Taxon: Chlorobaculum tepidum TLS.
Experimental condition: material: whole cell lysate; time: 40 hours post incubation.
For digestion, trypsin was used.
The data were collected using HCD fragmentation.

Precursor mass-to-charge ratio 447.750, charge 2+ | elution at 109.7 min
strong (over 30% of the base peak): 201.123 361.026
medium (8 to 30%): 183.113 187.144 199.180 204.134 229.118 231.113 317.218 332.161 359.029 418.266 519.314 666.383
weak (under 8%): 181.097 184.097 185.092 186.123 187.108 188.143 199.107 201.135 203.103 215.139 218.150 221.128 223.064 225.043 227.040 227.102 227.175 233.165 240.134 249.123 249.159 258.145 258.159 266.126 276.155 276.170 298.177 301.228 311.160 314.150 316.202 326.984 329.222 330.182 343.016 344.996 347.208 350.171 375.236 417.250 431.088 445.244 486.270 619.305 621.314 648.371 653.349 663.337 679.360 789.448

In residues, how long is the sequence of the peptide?
Residue count: 8.

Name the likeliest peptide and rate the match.
#1 DLFTTIGK, 99%

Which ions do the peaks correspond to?
  185.092 int(TT-H2O)
  186.123 y2-H2O
  187.108 y2-NH3
  187.144 int(TI-CO)
  201.123 a2
  203.103 int(TT)
  204.134 y2
  215.139 int(TI)
  221.128 int(FT-CO)
  229.118 b2
  231.113 int(FT-H2O)
  249.123 int(FT)
  317.218 y3
  332.161 int(FTT-H2O)
  350.171 int(FTT)
  418.266 y4
  519.314 y5
  648.371 y6-H2O
  666.383 y6

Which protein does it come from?
CBS domain protein (CT1038, Q8KDK9), residues 630 to 637.